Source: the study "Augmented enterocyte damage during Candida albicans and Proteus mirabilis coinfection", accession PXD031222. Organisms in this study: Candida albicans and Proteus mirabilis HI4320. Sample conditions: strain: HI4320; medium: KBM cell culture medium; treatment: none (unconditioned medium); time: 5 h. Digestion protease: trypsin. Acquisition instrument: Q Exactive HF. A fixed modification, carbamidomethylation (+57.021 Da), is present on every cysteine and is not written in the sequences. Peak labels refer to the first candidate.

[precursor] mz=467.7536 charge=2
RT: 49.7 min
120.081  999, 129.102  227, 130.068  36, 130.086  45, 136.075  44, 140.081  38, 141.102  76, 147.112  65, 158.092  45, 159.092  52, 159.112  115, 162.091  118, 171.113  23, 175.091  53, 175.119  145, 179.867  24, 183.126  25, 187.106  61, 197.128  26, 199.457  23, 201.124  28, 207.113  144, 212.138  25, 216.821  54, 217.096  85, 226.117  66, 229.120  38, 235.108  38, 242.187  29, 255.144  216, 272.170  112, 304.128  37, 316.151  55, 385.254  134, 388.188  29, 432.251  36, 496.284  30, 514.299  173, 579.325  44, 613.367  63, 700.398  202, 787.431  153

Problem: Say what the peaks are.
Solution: y1 at 175.119 | y2 at 272.170 | y3 at 385.254 | y4 at 514.299 | y5 at 613.367 | y6 at 700.398 | y7 at 787.431 | b2 at 235.108 | y1-NH3 at 158.092 | y2-NH3 at 255.144 | y4-H2O at 496.284 | b2-H2O at 217.096 | b3-H2O at 304.128 | a2 at 207.113 | internal-SV-CO at 159.112 | internal-SV at 187.106 | internal-VE-CO at 201.124 | internal-VE at 229.120 | internal-SVE at 316.151 | imm. F at 120.081

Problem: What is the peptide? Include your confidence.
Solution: FSSVELPR - 99%

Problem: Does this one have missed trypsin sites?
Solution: Missed cleavages: none.

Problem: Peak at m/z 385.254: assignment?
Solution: m/z 385.254, ion y3, the last 3 residues (LPR), charge 1+.

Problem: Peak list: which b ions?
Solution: b2.

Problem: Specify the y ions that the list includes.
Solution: y1, y2, y3, y4, y5, y6 and y7.